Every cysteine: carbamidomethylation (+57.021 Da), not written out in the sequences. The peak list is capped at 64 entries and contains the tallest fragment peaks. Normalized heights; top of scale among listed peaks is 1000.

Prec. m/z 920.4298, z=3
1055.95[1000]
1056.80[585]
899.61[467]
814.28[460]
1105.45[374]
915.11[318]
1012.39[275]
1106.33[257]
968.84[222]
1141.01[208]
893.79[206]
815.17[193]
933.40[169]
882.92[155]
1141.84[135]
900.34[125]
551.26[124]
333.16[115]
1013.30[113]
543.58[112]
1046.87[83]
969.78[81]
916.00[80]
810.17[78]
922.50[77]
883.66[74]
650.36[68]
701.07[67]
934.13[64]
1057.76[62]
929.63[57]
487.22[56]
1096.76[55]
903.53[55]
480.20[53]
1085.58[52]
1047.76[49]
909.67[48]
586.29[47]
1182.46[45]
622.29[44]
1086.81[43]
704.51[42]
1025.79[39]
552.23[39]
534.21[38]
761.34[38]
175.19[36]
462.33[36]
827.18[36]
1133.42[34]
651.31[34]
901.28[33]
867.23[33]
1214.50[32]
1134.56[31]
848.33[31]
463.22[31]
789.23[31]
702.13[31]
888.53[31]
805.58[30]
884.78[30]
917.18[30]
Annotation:
mz,ion
175.19,y1
462.33,y4
761.34,y7
929.63,y9
1085.58,y10
543.58,y10++
701.07,y13++
814.28,y15++
882.92,y16++
933.40,y17++
968.84,y18++
1012.39,y19++
1055.95,y20++
1105.45,y21++
333.16,b3
480.20,b4
551.26,b5
650.36,b6
1133.42,b11
1046.87,y20-H2O++ or y20-NH3++
552.23,b5 13C
651.31,b6 13C
1134.56,b11 13C
Assignment: CGDM[Oxidation]AVSSATHPESIDRPAVAETVSR
Estimated probability: 99%
Share of listed intensity explained: 47%; From protein: Immune mapped protein 2 N-terminal domain-containing protein (TGME49_276930, A0A125YPT5); Order not shown by the fragments: C1-D3, P12-E13, S14-D16, P18-A19, V20-E22, T23-S25

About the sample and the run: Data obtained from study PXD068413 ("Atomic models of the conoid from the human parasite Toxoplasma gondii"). Sample source (organism): Toxoplasma gondii. enzyme=trypsin. Instrument used: Orbitrap Eclipse. The fragment scans are low resolution (about ±0.5 m/z).